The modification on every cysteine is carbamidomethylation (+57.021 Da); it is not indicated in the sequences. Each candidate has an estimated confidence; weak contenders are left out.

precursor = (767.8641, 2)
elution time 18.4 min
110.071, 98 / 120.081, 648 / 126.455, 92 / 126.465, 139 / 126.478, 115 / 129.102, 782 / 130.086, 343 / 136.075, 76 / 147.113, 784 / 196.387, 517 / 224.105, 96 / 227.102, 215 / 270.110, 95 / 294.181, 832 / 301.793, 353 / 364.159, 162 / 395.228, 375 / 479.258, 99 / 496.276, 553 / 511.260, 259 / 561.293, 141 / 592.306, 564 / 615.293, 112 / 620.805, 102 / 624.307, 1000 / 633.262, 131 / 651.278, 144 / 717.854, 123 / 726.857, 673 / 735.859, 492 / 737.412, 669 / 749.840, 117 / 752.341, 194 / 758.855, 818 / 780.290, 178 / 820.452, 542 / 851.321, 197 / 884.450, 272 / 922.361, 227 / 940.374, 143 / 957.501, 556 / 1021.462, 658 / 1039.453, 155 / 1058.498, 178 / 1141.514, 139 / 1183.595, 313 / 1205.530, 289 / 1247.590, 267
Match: EGTPEHM(ox)AAVTTFK
Estimated confidence: 0.99
Formula: C66H103N17O23S; Monoisotopic mass: 1533.7133 Da; Precursor mass error: +0.2 ppm; Intensity explained: 70%; Bonds covered: 9 of 13; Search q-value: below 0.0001
Matched peaks:
110.071: H immonium
120.081: F immonium
129.102: y1-18
130.086: y1-17
147.113: y1
227.102: int PE
270.110: b3-18
294.181: y2
364.159: int PEH
395.228: y3
479.258: y4-17
496.276: y4
511.260: y9^2+
592.306: y11-64^2+
615.293: y11-18^2+
624.307: y11^2+
633.262: b6-18
651.278: b6
735.859: p-64^2+
737.412: y7
758.855: p-18^2+
780.290: b7-18
820.452: y8-64
851.321: b8-18
884.450: y8
922.361: b9-18
940.374: b9
1039.453: b10
1247.590: y11

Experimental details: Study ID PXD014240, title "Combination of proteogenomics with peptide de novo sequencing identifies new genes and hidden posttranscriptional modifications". The biological material was derived from Sordaria macrospora. Conditions of this sample: strain: R19027 (wild type); genotype: wild type; genome: PRJNA391581; material: mycelium; time: 7 days; medium: BMM liquid medium; method: trypsin digestion, pH 8. Proteins were digested with trypsin.